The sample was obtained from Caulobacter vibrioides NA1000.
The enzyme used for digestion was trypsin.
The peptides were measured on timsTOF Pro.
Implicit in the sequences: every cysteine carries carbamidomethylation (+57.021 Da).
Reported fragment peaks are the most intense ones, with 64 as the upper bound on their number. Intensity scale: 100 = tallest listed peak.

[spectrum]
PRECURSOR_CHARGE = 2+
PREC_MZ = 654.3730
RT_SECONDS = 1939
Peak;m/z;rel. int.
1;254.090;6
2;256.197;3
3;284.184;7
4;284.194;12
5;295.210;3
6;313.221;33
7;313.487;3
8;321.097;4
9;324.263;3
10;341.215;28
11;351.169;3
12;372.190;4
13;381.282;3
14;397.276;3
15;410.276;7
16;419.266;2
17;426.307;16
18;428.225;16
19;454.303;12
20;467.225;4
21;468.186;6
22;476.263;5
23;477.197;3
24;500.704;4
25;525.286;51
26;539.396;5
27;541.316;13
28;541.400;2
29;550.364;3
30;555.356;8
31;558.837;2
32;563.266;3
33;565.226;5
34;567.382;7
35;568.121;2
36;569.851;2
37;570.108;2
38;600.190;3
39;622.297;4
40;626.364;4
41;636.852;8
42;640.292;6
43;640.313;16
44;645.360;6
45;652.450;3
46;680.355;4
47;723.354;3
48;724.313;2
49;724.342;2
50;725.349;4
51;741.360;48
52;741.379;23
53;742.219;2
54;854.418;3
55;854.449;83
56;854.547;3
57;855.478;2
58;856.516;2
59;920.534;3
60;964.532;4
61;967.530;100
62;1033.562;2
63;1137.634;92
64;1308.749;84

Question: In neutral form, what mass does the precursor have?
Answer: It is 1306.731 Da, since (m/z − 1.00728) × 2 gives that value.

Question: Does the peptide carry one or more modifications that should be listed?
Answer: No modification to report.

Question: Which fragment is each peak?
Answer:
| m/z | ion |
|---|---|
| 284.194 | int IGI |
| 313.221 | a4 |
| 341.215 | b4 |
| 397.276 | int IGIL |
| 426.307 | a5 |
| 454.303 | b5 |
| 467.225 | int ITDH |
| 525.286 | y4 |
| 567.382 | b6 |
| 622.297 | y5-H2O |
| 640.313 | y5 |
| 645.360 | prec-H2O²⁺ |
| 723.354 | y6-H2O |
| 724.342 | y6-NH3 |
| 741.360 | y6 |
| 854.449 | y7 |
| 967.530 | y8 |
| 1137.634 | y10 |

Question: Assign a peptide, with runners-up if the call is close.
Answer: GIGILITDHNVR
Match probability: 0.99

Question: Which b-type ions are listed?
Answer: b4, b5 and b6.

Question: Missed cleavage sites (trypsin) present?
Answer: No site was missed.